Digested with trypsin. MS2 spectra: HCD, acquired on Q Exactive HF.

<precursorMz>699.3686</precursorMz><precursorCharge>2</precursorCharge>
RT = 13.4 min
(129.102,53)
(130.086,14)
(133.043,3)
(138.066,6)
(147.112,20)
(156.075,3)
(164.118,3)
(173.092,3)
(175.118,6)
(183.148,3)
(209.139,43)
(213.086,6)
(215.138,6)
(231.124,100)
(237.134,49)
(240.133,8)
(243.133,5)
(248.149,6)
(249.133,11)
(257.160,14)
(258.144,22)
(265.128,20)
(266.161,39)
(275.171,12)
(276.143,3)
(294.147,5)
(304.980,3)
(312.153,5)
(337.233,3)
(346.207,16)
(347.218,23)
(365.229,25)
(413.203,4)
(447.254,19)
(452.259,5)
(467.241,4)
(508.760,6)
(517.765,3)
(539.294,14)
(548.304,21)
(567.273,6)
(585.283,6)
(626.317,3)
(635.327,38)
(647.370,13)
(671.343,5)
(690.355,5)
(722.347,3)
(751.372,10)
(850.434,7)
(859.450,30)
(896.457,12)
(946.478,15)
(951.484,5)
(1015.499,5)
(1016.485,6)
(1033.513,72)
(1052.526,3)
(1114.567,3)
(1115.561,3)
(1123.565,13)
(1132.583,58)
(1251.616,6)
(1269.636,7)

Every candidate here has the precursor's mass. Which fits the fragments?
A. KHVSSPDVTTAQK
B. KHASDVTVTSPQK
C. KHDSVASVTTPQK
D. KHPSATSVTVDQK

Candidate A.

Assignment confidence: 99%
Explained peaks:
  129.102 y1-H2O+
  130.086 y1-NH3+
  147.112 y1+
  173.092 int. TA
  209.139 int. HV-CO
  213.086 int. PD
  237.134 int. HV
  248.149 b2-H2O+
  249.133 b2-NH3+
  257.160 y2-H2O+
  258.144 y2-NH3+
  266.161 b2+
  275.171 y2+
  312.153 int. PDV
  337.233 a3+
  346.207 y3+
  347.218 b3-H2O+
  365.229 b3+
  413.203 int. PDVT
  447.254 y4+
  452.259 b4+
  467.241 b9-H2O++
  517.765 b10-H2O++
  539.294 b5+
  548.304 y5+
  585.283 int. PDVTTA
  626.317 b12++
  635.327 y12++
  647.370 y6+
  751.372 b7+
  850.434 b8+
  859.450 y8+
  946.478 y9+
  951.484 b9+
  1015.499 y10-H2O+
  1016.485 y10-NH3+
  1033.513 y10+
  1052.526 b10+
  1114.567 y11-H2O+
  1115.561 y11-NH3+
  1123.565 b11+
  1132.583 y11+
  1251.616 b12+
  1269.636 y12+